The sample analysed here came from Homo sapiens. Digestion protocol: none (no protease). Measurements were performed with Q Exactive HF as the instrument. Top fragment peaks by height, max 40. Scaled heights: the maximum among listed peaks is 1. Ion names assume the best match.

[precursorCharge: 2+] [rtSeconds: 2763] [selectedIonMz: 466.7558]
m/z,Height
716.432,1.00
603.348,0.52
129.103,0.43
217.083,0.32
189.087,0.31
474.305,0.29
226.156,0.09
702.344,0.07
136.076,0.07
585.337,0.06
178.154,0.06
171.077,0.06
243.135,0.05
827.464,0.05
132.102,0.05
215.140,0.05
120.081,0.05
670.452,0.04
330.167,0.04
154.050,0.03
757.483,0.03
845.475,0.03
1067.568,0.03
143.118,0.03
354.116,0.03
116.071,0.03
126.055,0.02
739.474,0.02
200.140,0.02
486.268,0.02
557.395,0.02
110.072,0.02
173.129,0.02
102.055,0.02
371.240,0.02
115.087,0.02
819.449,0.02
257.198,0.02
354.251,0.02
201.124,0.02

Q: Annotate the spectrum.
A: 132.102: y1; 474.305: y4; 603.348: y5; 716.432: y6; 845.475: y7; 217.083: b2; 330.167: b3; 702.344: b6; 585.337: y5-18; 827.464: y7-18; 189.087: a2; 215.140: int. EL-28; 243.135: int. EL; 486.268: int. LESR; 102.055: immonium E

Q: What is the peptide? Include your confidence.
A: SELESRVL, probability 0.99

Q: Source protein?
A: TMF-regulated nuclear protein 1 (TRNP1, Q6NT89), residues 121 to 128.